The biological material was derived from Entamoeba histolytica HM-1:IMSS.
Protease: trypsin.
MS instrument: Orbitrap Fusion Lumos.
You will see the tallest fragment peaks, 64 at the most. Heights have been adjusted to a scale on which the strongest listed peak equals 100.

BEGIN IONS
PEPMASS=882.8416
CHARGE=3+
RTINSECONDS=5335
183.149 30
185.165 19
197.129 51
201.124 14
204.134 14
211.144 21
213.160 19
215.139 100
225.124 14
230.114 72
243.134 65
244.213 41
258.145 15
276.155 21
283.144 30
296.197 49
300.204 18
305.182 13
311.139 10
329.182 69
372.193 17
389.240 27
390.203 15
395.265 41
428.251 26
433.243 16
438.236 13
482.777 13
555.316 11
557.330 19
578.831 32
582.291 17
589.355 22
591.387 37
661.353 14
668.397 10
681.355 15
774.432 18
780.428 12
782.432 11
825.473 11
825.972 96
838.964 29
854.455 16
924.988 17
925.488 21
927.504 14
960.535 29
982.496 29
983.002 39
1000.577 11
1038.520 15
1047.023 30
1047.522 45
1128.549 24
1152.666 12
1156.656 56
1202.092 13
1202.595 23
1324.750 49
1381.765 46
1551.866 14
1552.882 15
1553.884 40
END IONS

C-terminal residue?
K = lysine.

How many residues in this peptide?
Number of residues: 27.

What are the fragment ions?
  204.13 y2 +GK
  305.18 y3 +T
  661.35 y6 +DQI
  774.43 y7 +I
  960.54 y9 +SV
  1156.66 y11 +PV
  578.83 y11^2+
  1324.75 y13 +PA
  1381.77 y14 +G
  1551.87 y16 +GI
  230.11 b2 +TQ
  329.18 b3 +V
  428.25 b4 +V
  782.43 b8
  1152.67 b12
  201.12 y4-NH3^2+
  258.15 int(GSI)
  296.20 int(VVP)
  555.32 int(PGSITV)
  1552.88 y16 M+1

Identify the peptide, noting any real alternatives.
TQVVPGSITVLGIGPAPVSVIDQITGK
Conf.: 99%
Alternatives: n/a